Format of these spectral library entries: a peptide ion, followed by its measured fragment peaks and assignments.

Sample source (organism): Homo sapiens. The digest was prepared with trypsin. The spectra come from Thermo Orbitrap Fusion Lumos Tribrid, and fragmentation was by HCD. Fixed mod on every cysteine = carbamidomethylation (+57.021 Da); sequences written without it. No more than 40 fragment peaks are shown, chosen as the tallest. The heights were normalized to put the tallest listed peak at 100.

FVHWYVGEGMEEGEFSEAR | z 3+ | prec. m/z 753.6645
110.0709 22 imm. H
113.0707 10
120.0806 35 imm. F
130.0650 7
136.0753 18 imm. Y
159.0768 6 int(GE-CO)
159.0914 8 imm. W
161.0741 8
175.1189 25 y1
178.2813 30
187.0708 19 int(GE)
187.1446 7
241.0807 10
244.0933 8 int(GEG)
246.1555 31 y2
316.1147 6 int(EEG)
324.1458 13 int(HW)
366.1923 6 b3-H2O
375.1963 11 y3
384.2030 54 b3
462.2309 37 y4
487.2097 7 int(HWY)
542.2883 13 a4
570.2830 29 b4
586.2789 9 int(VHWY)
609.2988 59 y5
638.2822 6
705.3510 14 a5
733.3460 33 b5
738.3441 16 y6
795.3635 100 y7
832.4165 27 b6
833.4056 9
889.4320 12 b7
906.4036 15 y8-H2O
924.4061 52 y8
1017.4293 9
1035.4395 14 y9-H2O
1053.4503 34 y9
1075.4983 25 b9
How sure: near certain, 99%

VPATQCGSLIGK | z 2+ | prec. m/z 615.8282
86.0963 47 imm. L/I
87.5706 9
89.9232 10
102.0546 12
103.5706 10
110.0711 45
120.0812 17
129.1018 33 y1-H2O
130.0858 21 y1-NH3
136.0754 56
141.1017 32 int(PA-CO)
147.1133 21 y1
152.5473 16
159.1118 18
169.0971 65 int(PA)
169.1332 28 a2
173.1272 19
175.1191 17
178.2778 79
197.1283 39 b2
204.1340 100 y2
268.1660 19 b3
269.4579 17
280.0203 20
286.1768 46
290.2607 20
317.2191 34 y3
365.8593 21
566.2971 64 y11²⁺
574.3536 24 y6
598.3492 22
714.3353 21 b7
734.3856 30 y7
791.2684 20
963.5004 30 y9
How sure: near certain, 99%

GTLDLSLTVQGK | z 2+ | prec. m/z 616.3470
86.0961 100 imm. L/I
113.0704 11
129.1019 9 y1-H2O
131.0811 26 a2
141.0654 12 b2-H2O
159.0758 29 b2
173.1278 12 int(LS-CO)
183.1120 8 int(LS-H2O)
187.1435 14 int(TL-CO)
201.1226 36 int(LS)
204.1335 37 y2
215.1383 9 int(TL)
226.1543 9
228.1336 9 int(VQ)
229.1175 28 int(LD)
254.1491 40 b3-H2O
284.1599 16 int(SLT-H2O)
296.1963 9
298.1390 10 int(DLS-H2O)
302.1702 16 int(SLT)
314.1811 33 y3-H2O
315.1658 49 y3-NH3
316.1514 9 int(DLS)
329.1808 11 int(TVQ)
330.1658 13 int(TLD)
332.1922 63 y3
369.1763 24 b4-H2O
383.2283 20
387.1869 31 b4
411.2223 10
431.2610 44 y4
482.2585 9 b5-H2O
512.2712 13
530.2826 8
532.3081 53 y5
611.3383 7
645.3918 37 y6
732.4239 74 y7
845.5068 32 y8
960.5327 33 y9
How sure: near certain, 99%

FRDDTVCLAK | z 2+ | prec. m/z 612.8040
86.0960 60 imm. L/I
110.0707 28
120.0802 24 imm. F
129.1017 73 y1-H2O
130.0857 60 y1-NH3
133.0424 65 imm. C(cam)
147.1122 86 y1
178.2870 9
200.1387 14 y2-H2O
218.1491 70 y2
223.1544 40
246.1266 15
251.1493 15
287.1497 17 b2-NH3
304.1757 9 b2
331.2325 18 y3
345.1593 12 int(CLA)
353.6787 14
367.6770 9 b6²⁺
396.2028 9
402.1874 9
419.2047 9 b3
433.6929 9
447.6920 11 b7²⁺
491.2634 17 y4
534.2299 50 b4
535.2678 9
617.2666 10 b5-H2O
635.2767 60 b5
690.3228 16
704.3047 10
706.3492 35 a6
734.3453 100 b6
803.3673 64
866.3815 29 a7
894.3760 74 b7
979.4636 41 a8
1007.4646 15 b8
1050.4999 23 a9
1078.4940 11 b9
How sure: near certain, 99%

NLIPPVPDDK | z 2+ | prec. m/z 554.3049
84.0442 13
84.0806 13 imm. K-NH3
86.0908 6
86.0962 100 imm. L/I
102.0550 6
110.0711 18
120.0807 11
129.1017 14 y1-H2O
130.0647 7
130.0861 9 y1-NH3
136.0753 36
142.1222 8
144.0805 10
147.1124 10 y1
159.0912 8
171.1489 8
175.1183 9
178.2670 8
178.2873 11
183.1125 6
187.1437 19
197.1280 13 int(PV)
200.1389 58 a2
215.1385 7
228.1337 30 b2
248.1592 8
262.1385 9 y2
282.1807 9
294.1807 11 int(PPV)
319.1975 8
341.2184 13 b3
466.2672 9
474.2192 31 y4
506.2605 10 int(PPVPD)
621.2905 6 int(PPVPDD)
639.2998 7
670.3422 7 y6
710.3369 10
767.3940 31 y7
823.4173 8
How sure: near certain, 99%